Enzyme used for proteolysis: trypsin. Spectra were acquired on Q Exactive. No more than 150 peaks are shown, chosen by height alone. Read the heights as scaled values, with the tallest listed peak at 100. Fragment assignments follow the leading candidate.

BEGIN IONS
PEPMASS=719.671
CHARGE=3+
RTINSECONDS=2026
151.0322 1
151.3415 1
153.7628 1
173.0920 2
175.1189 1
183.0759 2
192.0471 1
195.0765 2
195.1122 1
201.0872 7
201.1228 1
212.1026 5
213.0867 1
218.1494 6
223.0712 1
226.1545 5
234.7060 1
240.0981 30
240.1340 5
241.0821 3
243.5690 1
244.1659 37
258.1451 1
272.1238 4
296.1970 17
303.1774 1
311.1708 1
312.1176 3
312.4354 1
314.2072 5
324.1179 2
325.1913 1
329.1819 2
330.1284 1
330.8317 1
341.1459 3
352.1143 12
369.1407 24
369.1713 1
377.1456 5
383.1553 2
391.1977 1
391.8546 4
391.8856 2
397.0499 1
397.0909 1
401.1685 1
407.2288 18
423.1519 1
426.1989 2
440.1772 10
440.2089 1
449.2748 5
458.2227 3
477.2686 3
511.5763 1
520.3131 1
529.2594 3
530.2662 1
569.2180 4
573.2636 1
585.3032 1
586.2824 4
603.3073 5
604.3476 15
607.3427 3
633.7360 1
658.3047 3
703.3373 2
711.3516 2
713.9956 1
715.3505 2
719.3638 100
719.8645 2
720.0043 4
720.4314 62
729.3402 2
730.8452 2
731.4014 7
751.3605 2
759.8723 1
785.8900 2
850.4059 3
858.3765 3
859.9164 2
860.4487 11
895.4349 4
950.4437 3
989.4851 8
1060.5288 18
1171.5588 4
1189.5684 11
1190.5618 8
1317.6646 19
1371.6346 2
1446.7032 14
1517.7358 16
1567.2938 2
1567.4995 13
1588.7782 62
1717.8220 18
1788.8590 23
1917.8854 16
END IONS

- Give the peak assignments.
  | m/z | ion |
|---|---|
| 218.1494 | y2 +AK |
| 603.3073 | y5 +QQE |
| 731.4014 | y6 +K |
| 860.4487 | y7 +E |
| 989.4851 | y8 +E |
| 1060.5288 | y9 +A |
| 1189.5684 | y10 +E |
| 1317.6646 | y11 +K |
| 1446.7032 | y12 +E |
| 1517.7358 | y13 +A |
| 1588.7782 | y14 +A |
| 1717.8220 | y15 +E |
| 1788.8590 | y16 +A |
| 1917.8854 | y17 +E |
| 240.0981 | b2 +[-17.0265]-QQ |
| 369.1407 | b3 +E |
| 440.1772 | b4 +A |
| 569.2180 | b5 +E |
| 201.1228 | y2-NH3 |
| 329.1819 | y3-H2O |
| 458.2227 | y4-NH3 |
| 585.3032 | y5-H2O |
| 586.2824 | y5-NH3 |
| 1171.5588 | y10-H2O |
| 715.3505 | y12-NH3^2 |
| 785.8900 | y14-H2O^2 |
| 850.4059 | y15-H2O^2 |
| 950.4437 | y17-H2O^2 |
| 223.0712 | b2-NH3 |
| 352.1143 | b3-NH3 |
| 423.1519 | b4-NH3 |
| 212.1026 | a2 |
| 341.1459 | a3 |
| 713.9956 | prec-NH3^3 |
| 173.0920 | int EA-CO |
| 183.0759 | int EA-H2O |
| 201.0872 | int EA |
| 240.1340 | int EK-H2O |
| 258.1451 | int EK |
| 272.1238 | int AEA |
| 312.1176 | int EAE-H2O |
| 330.1284 | int EAE |
| 401.1685 | int EAEA |
| 1190.5618 | y10 isotope |

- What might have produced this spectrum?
  [-17.0265]-QQEAEAAEKEAEEKQQEAK [99%]

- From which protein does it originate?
  P83100 family protein (TPHV1_40016, A0A0B7GVL0, Treponema phagedenis), residues 311 to 329.

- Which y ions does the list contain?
  y2, y5, y6, y7, y8, y9, y10, y11, y12, y13, y14, y15, y16 and y17.

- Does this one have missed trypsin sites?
  missed=2; after K9 and K14.

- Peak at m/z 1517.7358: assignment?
  m/z 1517.7358 corresponds to y13, i.e. the last 13 residues (AEKEAEEKQQEAK), charge 1+.